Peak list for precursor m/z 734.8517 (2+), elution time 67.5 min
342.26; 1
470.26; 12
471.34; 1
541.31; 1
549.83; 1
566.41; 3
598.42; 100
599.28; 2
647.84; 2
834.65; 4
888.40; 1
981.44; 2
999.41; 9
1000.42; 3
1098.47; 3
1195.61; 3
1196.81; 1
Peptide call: DSAPPLM[Oxidation]EAAPPEK
Chance of being right: 90%
Alternative assignments: nothing close
Modifications: oxidation on M7 | Theoretical neutral mass: 1467.6915 Da | Precursor error: -1.8 ppm | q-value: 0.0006 | Neutral mass: 1467.689 Da
Matched peaks: 470.26 is y4, 471.34 is y4 isotope, 541.31 is y5, 598.42 is y11^2+, 888.40 is y8, 981.44 is b10-H2O, 999.41 is b10, 1000.42 is b10 isotope, 1098.47 is y10, 1195.61 is y11, 1196.81 is y11 isotope

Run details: Sample conditions: organism: Bdellovibrio bacteriovorus; material: cells; extract: sucrose gradient top fraction (soluble cytosolic proteins); method: LTQ Orbitrap Velos, CID, 120 min stepped gradient. The digestion used trypsin. Tandem mass spectra were obtained by CID. The fragment scans are low resolution (about ±0.5 m/z).